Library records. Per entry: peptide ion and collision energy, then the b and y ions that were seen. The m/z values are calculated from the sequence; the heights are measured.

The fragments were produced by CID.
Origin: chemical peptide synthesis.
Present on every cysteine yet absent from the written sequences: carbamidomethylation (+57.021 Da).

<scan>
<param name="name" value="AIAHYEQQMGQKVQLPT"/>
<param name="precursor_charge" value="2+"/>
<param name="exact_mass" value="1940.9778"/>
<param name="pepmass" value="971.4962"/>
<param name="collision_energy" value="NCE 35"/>
<data>
  <Peak mz="330.202" intensity="1" assignment="y3"/>
  <Peak mz="393.224" intensity="2" assignment="b4"/>
  <Peak mz="458.261" intensity="1" assignment="y4"/>
  <Peak mz="471.227" intensity="1" assignment="b8²⁺"/>
  <Peak mz="501.276" intensity="1" assignment="y9²⁺"/>
  <Peak mz="556.288" intensity="3" assignment="b5"/>
  <Peak mz="557.329" intensity="2" assignment="y5"/>
  <Peak mz="565.258" intensity="1" assignment="b10²⁺"/>
  <Peak mz="565.305" intensity="1" assignment="y10²⁺"/>
  <Peak mz="629.288" intensity="1" assignment="b11²⁺"/>
  <Peak mz="629.335" intensity="1" assignment="y11²⁺"/>
  <Peak mz="685.330" intensity="11" assignment="b6"/>
  <Peak mz="685.424" intensity="11" assignment="y6"/>
  <Peak mz="693.335" intensity="2" assignment="b12²⁺"/>
  <Peak mz="693.856" intensity="2" assignment="y12²⁺"/>
  <Peak mz="742.869" intensity="7" assignment="b13²⁺"/>
  <Peak mz="775.388" intensity="1" assignment="y13²⁺"/>
  <Peak mz="806.899" intensity="28" assignment="b14²⁺"/>
  <Peak mz="813.389" intensity="8" assignment="b7"/>
  <Peak mz="813.483" intensity="8" assignment="y7"/>
  <Peak mz="843.917" intensity="5" assignment="y14²⁺"/>
  <Peak mz="863.441" intensity="100" assignment="b15²⁺"/>
  <Peak mz="870.504" intensity="5" assignment="y8"/>
  <Peak mz="879.436" intensity="5" assignment="y15²⁺"/>
  <Peak mz="911.967" intensity="18" assignment="b16²⁺"/>
  <Peak mz="941.448" intensity="12" assignment="b8"/>
  <Peak mz="1001.545" intensity="2" assignment="y9"/>
  <Peak mz="1072.488" intensity="18" assignment="b9"/>
  <Peak mz="1129.510" intensity="3" assignment="b10"/>
  <Peak mz="1129.603" intensity="3" assignment="y10"/>
  <Peak mz="1257.568" intensity="22" assignment="b11"/>
  <Peak mz="1257.662" intensity="22" assignment="y11"/>
  <Peak mz="1385.663" intensity="4" assignment="b12"/>
  <Peak mz="1386.705" intensity="5" assignment="y12"/>
  <Peak mz="1484.731" intensity="5" assignment="b13"/>
  <Peak mz="1549.768" intensity="2" assignment="y13"/>
  <Peak mz="1612.790" intensity="3" assignment="b14"/>
  <Peak mz="1686.827" intensity="1" assignment="y14"/>
  <Peak mz="1725.874" intensity="3" assignment="b15"/>
  <Peak mz="1757.864" intensity="1" assignment="y15"/>
</data>
</scan>

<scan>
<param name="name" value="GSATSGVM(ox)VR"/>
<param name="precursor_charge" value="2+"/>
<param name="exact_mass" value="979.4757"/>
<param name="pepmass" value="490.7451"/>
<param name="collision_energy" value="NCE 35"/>
<data>
  <Peak mz="145.061" intensity="1" assignment="b2"/>
  <Peak mz="175.119" intensity="7" assignment="y1"/>
  <Peak mz="216.098" intensity="2" assignment="b3"/>
  <Peak mz="274.187" intensity="5" assignment="y2"/>
  <Peak mz="289.160" intensity="3" assignment="y5²⁺"/>
  <Peak mz="317.146" intensity="18" assignment="b4"/>
  <Peak mz="383.200" intensity="18" assignment="y7²⁺"/>
  <Peak mz="404.178" intensity="27" assignment="b5"/>
  <Peak mz="418.718" intensity="17" assignment="y8²⁺"/>
  <Peak mz="421.223" intensity="24" assignment="y3"/>
  <Peak mz="461.199" intensity="4" assignment="b6"/>
  <Peak mz="462.234" intensity="6" assignment="y9²⁺"/>
  <Peak mz="520.291" intensity="11" assignment="y4"/>
  <Peak mz="560.267" intensity="9" assignment="b7"/>
  <Peak mz="577.313" intensity="100" assignment="y5"/>
  <Peak mz="664.345" intensity="49" assignment="y6"/>
  <Peak mz="707.303" intensity="4" assignment="b8"/>
  <Peak mz="765.392" intensity="16" assignment="y7"/>
  <Peak mz="806.371" intensity="9" assignment="b9"/>
  <Peak mz="836.429" intensity="3" assignment="y8"/>
</data>
</scan>

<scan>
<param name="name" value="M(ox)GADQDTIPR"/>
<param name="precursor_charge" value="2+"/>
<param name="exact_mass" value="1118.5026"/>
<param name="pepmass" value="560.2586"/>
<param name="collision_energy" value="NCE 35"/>
<data>
  <Peak mz="175.119" intensity="5" assignment="y1"/>
  <Peak mz="205.064" intensity="11" assignment="b2"/>
  <Peak mz="272.172" intensity="100" assignment="y2"/>
  <Peak mz="276.101" intensity="11" assignment="b3"/>
  <Peak mz="365.198" intensity="1" assignment="y6²⁺"/>
  <Peak mz="385.256" intensity="18" assignment="y3"/>
  <Peak mz="391.128" intensity="14" assignment="b4"/>
  <Peak mz="422.712" intensity="1" assignment="y7²⁺"/>
  <Peak mz="458.230" intensity="1" assignment="y8²⁺"/>
  <Peak mz="486.303" intensity="22" assignment="y4"/>
  <Peak mz="519.187" intensity="9" assignment="b5"/>
  <Peak mz="601.330" intensity="20" assignment="y5"/>
  <Peak mz="634.214" intensity="15" assignment="b6"/>
  <Peak mz="729.389" intensity="22" assignment="y6"/>
  <Peak mz="735.261" intensity="5" assignment="b7"/>
  <Peak mz="844.416" intensity="44" assignment="y7"/>
  <Peak mz="848.345" intensity="39" assignment="b8"/>
  <Peak mz="915.453" intensity="9" assignment="y8"/>
  <Peak mz="945.398" intensity="1" assignment="b9"/>
  <Peak mz="972.474" intensity="6" assignment="y9"/>
</data>
</scan>

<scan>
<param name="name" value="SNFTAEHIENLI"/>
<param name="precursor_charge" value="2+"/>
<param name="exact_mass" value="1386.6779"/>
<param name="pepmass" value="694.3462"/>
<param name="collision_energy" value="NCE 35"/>
<data>
  <Peak mz="202.082" intensity="1" assignment="b2"/>
  <Peak mz="245.186" intensity="3" assignment="y2"/>
  <Peak mz="349.151" intensity="2" assignment="b3"/>
  <Peak mz="359.229" intensity="3" assignment="y3"/>
  <Peak mz="394.172" intensity="1" assignment="b7²⁺"/>
  <Peak mz="434.232" intensity="1" assignment="y7²⁺"/>
  <Peak mz="450.198" intensity="2" assignment="b4"/>
  <Peak mz="488.271" intensity="2" assignment="y4"/>
  <Peak mz="515.235" intensity="1" assignment="b9²⁺"/>
  <Peak mz="520.275" intensity="1" assignment="y9²⁺"/>
  <Peak mz="521.235" intensity="1" assignment="b5"/>
  <Peak mz="572.257" intensity="22" assignment="b10²⁺"/>
  <Peak mz="593.809" intensity="3" assignment="y10²⁺"/>
  <Peak mz="601.356" intensity="1" assignment="y5"/>
  <Peak mz="628.799" intensity="100" assignment="b11²⁺"/>
  <Peak mz="650.278" intensity="2" assignment="b6"/>
  <Peak mz="738.414" intensity="2" assignment="y6"/>
  <Peak mz="787.337" intensity="1" assignment="b7"/>
  <Peak mz="867.457" intensity="3" assignment="y7"/>
  <Peak mz="900.421" intensity="5" assignment="b8"/>
  <Peak mz="938.494" intensity="3" assignment="y8"/>
  <Peak mz="1029.464" intensity="17" assignment="b9"/>
  <Peak mz="1039.542" intensity="5" assignment="y9"/>
  <Peak mz="1143.506" intensity="14" assignment="b10"/>
  <Peak mz="1186.610" intensity="2" assignment="y10"/>
  <Peak mz="1256.591" intensity="4" assignment="b11"/>
</data>
</scan>

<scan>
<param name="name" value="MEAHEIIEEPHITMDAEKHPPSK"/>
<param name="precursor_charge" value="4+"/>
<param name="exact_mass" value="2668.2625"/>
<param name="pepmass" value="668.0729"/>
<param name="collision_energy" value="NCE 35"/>
<data>
  <Peak mz="234.145" intensity="3" assignment="y2"/>
  <Peak mz="235.097" intensity="4" assignment="b4²⁺"/>
  <Peak mz="261.090" intensity="6" assignment="b2"/>
  <Peak mz="283.158" intensity="4" assignment="y5²⁺"/>
  <Peak mz="298.500" intensity="1" assignment="y8³⁺"/>
  <Peak mz="299.618" intensity="1" assignment="b5²⁺"/>
  <Peak mz="331.198" intensity="3" assignment="y3"/>
  <Peak mz="332.127" intensity="4" assignment="b3"/>
  <Peak mz="347.206" intensity="3" assignment="y6²⁺"/>
  <Peak mz="356.160" intensity="4" assignment="b6²⁺"/>
  <Peak mz="380.522" intensity="2" assignment="y10³⁺"/>
  <Peak mz="414.205" intensity="3" assignment="y11³⁺"/>
  <Peak mz="428.250" intensity="28" assignment="y4"/>
  <Peak mz="439.536" intensity="6" assignment="b11³⁺"/>
  <Peak mz="447.246" intensity="18" assignment="y8²⁺"/>
  <Peak mz="469.186" intensity="7" assignment="b4"/>
  <Peak mz="477.223" intensity="3" assignment="b8²⁺"/>
  <Peak mz="477.231" intensity="3" assignment="b12³⁺"/>
  <Peak mz="497.586" intensity="12" assignment="y13³⁺"/>
  <Peak mz="504.759" intensity="4" assignment="y9²⁺"/>
  <Peak mz="510.913" intensity="2" assignment="b13³⁺"/>
  <Peak mz="529.936" intensity="53" assignment="y14³⁺"/>
  <Peak mz="541.745" intensity="5" assignment="b9²⁺"/>
  <Peak mz="554.594" intensity="12" assignment="b14³⁺"/>
  <Peak mz="565.309" intensity="13" assignment="y5"/>
  <Peak mz="570.279" intensity="5" assignment="y10²⁺"/>
  <Peak mz="572.951" intensity="12" assignment="y15³⁺"/>
  <Peak mz="590.271" intensity="12" assignment="b10²⁺"/>
  <Peak mz="592.936" intensity="19" assignment="b15³⁺"/>
  <Peak mz="598.229" intensity="13" assignment="b5"/>
  <Peak mz="615.965" intensity="16" assignment="y16³⁺"/>
  <Peak mz="616.615" intensity="14" assignment="b16³⁺"/>
  <Peak mz="620.803" intensity="12" assignment="y11²⁺"/>
  <Peak mz="658.801" intensity="100" assignment="b11²⁺"/>
  <Peak mz="659.629" intensity="40" assignment="b17³⁺"/>
  <Peak mz="677.345" intensity="9" assignment="y12²⁺"/>
  <Peak mz="691.354" intensity="5" assignment="y18³⁺"/>
  <Peak mz="693.404" intensity="7" assignment="y6"/>
  <Peak mz="702.327" intensity="1" assignment="b18³⁺"/>
  <Peak mz="711.313" intensity="12" assignment="b6"/>
  <Peak mz="715.343" intensity="7" assignment="b12²⁺"/>
  <Peak mz="745.875" intensity="7" assignment="y13²⁺"/>
  <Peak mz="748.014" intensity="24" assignment="b19³⁺"/>
  <Peak mz="765.867" intensity="8" assignment="b13²⁺"/>
  <Peak mz="780.055" intensity="28" assignment="y20³⁺"/>
  <Peak mz="780.365" intensity="28" assignment="b20³⁺"/>
  <Peak mz="794.401" intensity="30" assignment="y14²⁺"/>
  <Peak mz="803.734" intensity="26" assignment="y21³⁺"/>
  <Peak mz="812.716" intensity="2" assignment="b21³⁺"/>
  <Peak mz="822.447" intensity="15" assignment="y7"/>
  <Peak mz="824.397" intensity="13" assignment="b7"/>
  <Peak mz="831.387" intensity="4" assignment="b14²⁺"/>
  <Peak mz="841.726" intensity="8" assignment="b22³⁺"/>
  <Peak mz="858.922" intensity="22" assignment="y15²⁺"/>
  <Peak mz="888.900" intensity="18" assignment="b15²⁺"/>
  <Peak mz="893.484" intensity="6" assignment="y8"/>
  <Peak mz="923.444" intensity="13" assignment="y16²⁺"/>
  <Peak mz="924.419" intensity="6" assignment="b16²⁺"/>
  <Peak mz="953.440" intensity="17" assignment="b8"/>
  <Peak mz="979.986" intensity="6" assignment="y17²⁺"/>
  <Peak mz="988.940" intensity="15" assignment="b17²⁺"/>
  <Peak mz="1008.511" intensity="2" assignment="y9"/>
  <Peak mz="1036.528" intensity="5" assignment="y18²⁺"/>
  <Peak mz="1052.988" intensity="4" assignment="b18²⁺"/>
  <Peak mz="1082.482" intensity="16" assignment="b9"/>
  <Peak mz="1121.517" intensity="1" assignment="b19²⁺"/>
  <Peak mz="1139.551" intensity="1" assignment="y10"/>
  <Peak mz="1170.043" intensity="1" assignment="b20²⁺"/>
  <Peak mz="1179.535" intensity="1" assignment="b10"/>
  <Peak mz="1240.599" intensity="2" assignment="y11"/>
  <Peak mz="1269.618" intensity="1" assignment="y22²⁺"/>
  <Peak mz="1316.594" intensity="1" assignment="b11"/>
  <Peak mz="1429.678" intensity="1" assignment="b12"/>
  <Peak mz="1490.742" intensity="1" assignment="y13"/>
</data>
</scan>

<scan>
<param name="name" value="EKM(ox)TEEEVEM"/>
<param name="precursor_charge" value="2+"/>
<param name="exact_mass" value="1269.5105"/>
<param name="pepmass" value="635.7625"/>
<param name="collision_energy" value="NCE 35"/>
<data>
  <Peak mz="258.145" intensity="5" assignment="b2"/>
  <Peak mz="279.101" intensity="22" assignment="y2"/>
  <Peak mz="318.139" intensity="2" assignment="b5²⁺"/>
  <Peak mz="378.169" intensity="20" assignment="y3"/>
  <Peak mz="405.180" intensity="7" assignment="b3"/>
  <Peak mz="447.181" intensity="7" assignment="b7²⁺"/>
  <Peak mz="506.228" intensity="10" assignment="b4"/>
  <Peak mz="507.212" intensity="14" assignment="y4"/>
  <Peak mz="561.237" intensity="87" assignment="b9²⁺"/>
  <Peak mz="571.241" intensity="100" assignment="y9²⁺"/>
  <Peak mz="636.255" intensity="1" assignment="y5"/>
  <Peak mz="764.313" intensity="9" assignment="b6"/>
  <Peak mz="765.297" intensity="7" assignment="y6"/>
  <Peak mz="866.345" intensity="4" assignment="y7"/>
  <Peak mz="893.356" intensity="23" assignment="b7"/>
  <Peak mz="992.424" intensity="23" assignment="b8"/>
  <Peak mz="1013.380" intensity="3" assignment="y8"/>
  <Peak mz="1121.467" intensity="12" assignment="b9"/>
  <Peak mz="1141.475" intensity="1" assignment="y9"/>
</data>
</scan>

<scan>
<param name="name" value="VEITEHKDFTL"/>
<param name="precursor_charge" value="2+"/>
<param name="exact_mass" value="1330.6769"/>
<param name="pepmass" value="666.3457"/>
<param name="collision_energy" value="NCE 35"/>
<data>
  <Peak mz="229.118" intensity="32" assignment="b2"/>
  <Peak mz="233.150" intensity="9" assignment="y2"/>
  <Peak mz="312.174" intensity="1" assignment="y5²⁺"/>
  <Peak mz="342.202" intensity="9" assignment="b3"/>
  <Peak mz="355.179" intensity="1" assignment="b6²⁺"/>
  <Peak mz="380.218" intensity="4" assignment="y3"/>
  <Peak mz="419.227" intensity="1" assignment="b7²⁺"/>
  <Peak mz="443.250" intensity="6" assignment="b4"/>
  <Peak mz="445.224" intensity="3" assignment="y7²⁺"/>
  <Peak mz="476.740" intensity="7" assignment="b8²⁺"/>
  <Peak mz="495.748" intensity="19" assignment="y8²⁺"/>
  <Peak mz="550.275" intensity="27" assignment="b9²⁺"/>
  <Peak mz="552.290" intensity="100" assignment="y9²⁺"/>
  <Peak mz="572.293" intensity="6" assignment="b5"/>
  <Peak mz="600.798" intensity="92" assignment="b10²⁺"/>
  <Peak mz="616.812" intensity="18" assignment="y10²⁺"/>
  <Peak mz="623.340" intensity="26" assignment="y5"/>
  <Peak mz="709.352" intensity="13" assignment="b6"/>
  <Peak mz="760.399" intensity="53" assignment="y6"/>
  <Peak mz="837.446" intensity="9" assignment="b7"/>
  <Peak mz="889.441" intensity="19" assignment="y7"/>
  <Peak mz="952.473" intensity="11" assignment="b8"/>
  <Peak mz="990.489" intensity="42" assignment="y8"/>
  <Peak mz="1099.542" intensity="21" assignment="b9"/>
  <Peak mz="1103.573" intensity="17" assignment="y9"/>
  <Peak mz="1200.589" intensity="2" assignment="b10"/>
  <Peak mz="1232.616" intensity="1" assignment="y10"/>
</data>
</scan>

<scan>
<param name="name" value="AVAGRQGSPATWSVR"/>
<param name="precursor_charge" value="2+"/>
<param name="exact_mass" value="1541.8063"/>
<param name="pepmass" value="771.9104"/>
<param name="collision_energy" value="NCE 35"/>
<data>
  <Peak mz="242.150" intensity="2" assignment="b3"/>
  <Peak mz="274.187" intensity="4" assignment="y2"/>
  <Peak mz="299.171" intensity="2" assignment="b4"/>
  <Peak mz="361.219" intensity="15" assignment="y3"/>
  <Peak mz="364.196" intensity="2" assignment="b8²⁺"/>
  <Peak mz="408.722" intensity="1" assignment="y7²⁺"/>
  <Peak mz="412.722" intensity="3" assignment="b9²⁺"/>
  <Peak mz="448.241" intensity="1" assignment="b10²⁺"/>
  <Peak mz="452.238" intensity="2" assignment="y8²⁺"/>
  <Peak mz="455.272" intensity="33" assignment="b5"/>
  <Peak mz="547.299" intensity="25" assignment="y4"/>
  <Peak mz="583.331" intensity="17" assignment="b6"/>
  <Peak mz="591.804" intensity="2" assignment="b12²⁺"/>
  <Peak mz="622.828" intensity="4" assignment="y11²⁺"/>
  <Peak mz="635.320" intensity="4" assignment="b13²⁺"/>
  <Peak mz="640.353" intensity="11" assignment="b7"/>
  <Peak mz="648.346" intensity="17" assignment="y5"/>
  <Peak mz="651.339" intensity="8" assignment="y12²⁺"/>
  <Peak mz="684.855" intensity="4" assignment="b14²⁺"/>
  <Peak mz="686.858" intensity="14" assignment="y13²⁺"/>
  <Peak mz="719.383" intensity="12" assignment="y6"/>
  <Peak mz="727.385" intensity="46" assignment="b8"/>
  <Peak mz="736.392" intensity="10" assignment="y14²⁺"/>
  <Peak mz="816.436" intensity="100" assignment="y7"/>
  <Peak mz="824.437" intensity="3" assignment="b9"/>
  <Peak mz="895.474" intensity="26" assignment="b10"/>
  <Peak mz="903.468" intensity="26" assignment="y8"/>
  <Peak mz="960.490" intensity="74" assignment="y9"/>
  <Peak mz="996.522" intensity="33" assignment="b11"/>
  <Peak mz="1088.548" intensity="71" assignment="y10"/>
  <Peak mz="1182.601" intensity="26" assignment="b12"/>
  <Peak mz="1244.649" intensity="1" assignment="y11"/>
  <Peak mz="1269.633" intensity="17" assignment="b13"/>
  <Peak mz="1301.671" intensity="1" assignment="y12"/>
  <Peak mz="1368.702" intensity="35" assignment="b14"/>
  <Peak mz="1372.708" intensity="1" assignment="y13"/>
</data>
</scan>

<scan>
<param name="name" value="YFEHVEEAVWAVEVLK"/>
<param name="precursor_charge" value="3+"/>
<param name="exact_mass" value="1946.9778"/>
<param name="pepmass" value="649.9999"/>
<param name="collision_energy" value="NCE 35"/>
<data>
  <Peak mz="260.197" intensity="3" assignment="y2"/>
  <Peak mz="289.124" intensity="1" assignment="b4²⁺"/>
  <Peak mz="294.192" intensity="1" assignment="y5²⁺"/>
  <Peak mz="311.139" intensity="1" assignment="b2"/>
  <Peak mz="359.265" intensity="6" assignment="y3"/>
  <Peak mz="403.179" intensity="1" assignment="b6²⁺"/>
  <Peak mz="422.750" intensity="50" assignment="y7²⁺"/>
  <Peak mz="440.182" intensity="1" assignment="b3"/>
  <Peak mz="467.701" intensity="2" assignment="b7²⁺"/>
  <Peak mz="472.284" intensity="9" assignment="y8²⁺"/>
  <Peak mz="488.308" intensity="16" assignment="y4"/>
  <Peak mz="503.219" intensity="31" assignment="b8²⁺"/>
  <Peak mz="507.803" intensity="2" assignment="y9²⁺"/>
  <Peak mz="552.753" intensity="52" assignment="b9²⁺"/>
  <Peak mz="572.324" intensity="3" assignment="y10²⁺"/>
  <Peak mz="577.241" intensity="1" assignment="b4"/>
  <Peak mz="587.376" intensity="45" assignment="y5"/>
  <Peak mz="636.845" intensity="7" assignment="y11²⁺"/>
  <Peak mz="645.793" intensity="1" assignment="b10²⁺"/>
  <Peak mz="658.413" intensity="49" assignment="y6"/>
  <Peak mz="676.309" intensity="2" assignment="b5"/>
  <Peak mz="681.312" intensity="56" assignment="b11²⁺"/>
  <Peak mz="686.380" intensity="1" assignment="y12²⁺"/>
  <Peak mz="730.846" intensity="20" assignment="b12²⁺"/>
  <Peak mz="754.909" intensity="1" assignment="y13²⁺"/>
  <Peak mz="795.367" intensity="16" assignment="b13²⁺"/>
  <Peak mz="805.352" intensity="3" assignment="b6"/>
  <Peak mz="819.430" intensity="4" assignment="y14²⁺"/>
  <Peak mz="844.493" intensity="100" assignment="y7"/>
  <Peak mz="844.901" intensity="100" assignment="b14²⁺"/>
  <Peak mz="892.965" intensity="2" assignment="y15²⁺"/>
  <Peak mz="901.443" intensity="44" assignment="b15²⁺"/>
  <Peak mz="934.394" intensity="3" assignment="b7"/>
  <Peak mz="943.561" intensity="5" assignment="y8"/>
  <Peak mz="1005.431" intensity="30" assignment="b8"/>
  <Peak mz="1014.598" intensity="1" assignment="y9"/>
  <Peak mz="1104.500" intensity="44" assignment="b9"/>
  <Peak mz="1143.641" intensity="1" assignment="y10"/>
  <Peak mz="1290.579" intensity="1" assignment="b10"/>
  <Peak mz="1361.616" intensity="1" assignment="b11"/>
</data>
</scan>